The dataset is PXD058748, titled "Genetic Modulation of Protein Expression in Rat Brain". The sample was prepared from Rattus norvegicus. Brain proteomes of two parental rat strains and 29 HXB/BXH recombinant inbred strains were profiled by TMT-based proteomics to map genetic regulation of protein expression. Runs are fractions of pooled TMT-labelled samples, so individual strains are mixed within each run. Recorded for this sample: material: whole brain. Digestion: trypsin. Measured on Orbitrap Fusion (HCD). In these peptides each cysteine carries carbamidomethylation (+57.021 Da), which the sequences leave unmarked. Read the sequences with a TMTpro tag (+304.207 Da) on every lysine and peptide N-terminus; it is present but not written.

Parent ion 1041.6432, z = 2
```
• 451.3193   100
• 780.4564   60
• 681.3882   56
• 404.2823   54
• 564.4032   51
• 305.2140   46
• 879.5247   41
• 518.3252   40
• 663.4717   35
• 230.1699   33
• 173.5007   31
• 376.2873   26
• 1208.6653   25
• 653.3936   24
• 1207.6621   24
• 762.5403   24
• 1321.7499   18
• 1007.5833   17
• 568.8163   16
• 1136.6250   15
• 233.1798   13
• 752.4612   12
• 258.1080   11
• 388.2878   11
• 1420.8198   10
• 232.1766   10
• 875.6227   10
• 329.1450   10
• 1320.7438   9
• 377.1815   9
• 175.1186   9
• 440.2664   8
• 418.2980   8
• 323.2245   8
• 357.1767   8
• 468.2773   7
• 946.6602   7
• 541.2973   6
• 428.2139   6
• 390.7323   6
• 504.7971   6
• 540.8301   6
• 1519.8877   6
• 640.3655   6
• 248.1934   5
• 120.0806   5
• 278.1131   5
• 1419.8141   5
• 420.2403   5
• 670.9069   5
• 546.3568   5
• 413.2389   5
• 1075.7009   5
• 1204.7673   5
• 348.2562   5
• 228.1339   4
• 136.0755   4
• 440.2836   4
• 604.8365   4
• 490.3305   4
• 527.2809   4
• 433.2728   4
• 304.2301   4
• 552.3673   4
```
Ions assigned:
| m/z | ion |
|---|---|
| 451.3193 | y_1+ +K |
| 564.4032 | y_2+ +I |
| 663.4717 | y_3+ +V |
| 762.5403 | y_4+ +V |
| 875.6227 | y_5+ +I |
| 946.6602 | y_6+ +A |
| 1075.7009 | y_7+ +E |
| 404.2823 | b_1+ +V |
| 518.3252 | b_2+ +N |
| 681.3882 | b_3+ +Y |
| 780.4564 | b_4+ +V |
| 879.5247 | b_5+ +V |
| 1007.5833 | b_6+ +Q |
| 1136.6250 | b_7+ +E |
| 1207.6621 | b_8+ +A |
| 1320.7438 | b_9+ +I |
| 1419.8141 | b_10+ +V |
| 376.2873 | a_1+ |
| 490.3305 | a_2+ |
| 653.3936 | a_3+ |
| 752.4612 | a_4+ |
| 228.1339 | internal-VQ |
| 258.1080 | internal-QE |
| 278.1131 | internal-NY |
| 329.1450 | internal-QEA |
| 357.1767 | internal-VQE |
| 377.1815 | internal-NYV |
| 413.2389 | internal-EAIV |
| 428.2139 | internal-VQEA |
| 136.0755 | Imm-Y |
| 305.2140 | cleaved tag |
| 1208.6653 | b_8+ isotope |
Sequence: VNYVVQEAIVVIK - confident
Molecular formula: C85[13C]14H166N18[15N]4O25
Calculated monoisotopic mass: 2081.2746 Da
Precursor error: -1.3 ppm
Share of listed intensity explained: 73%
Backbone bonds with an ion: 12 of 12
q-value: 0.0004
Protein: AP-1 complex subunit beta-1 (Ap1b1, P52303)
Protein positions: 403-415
Order taken from the database: none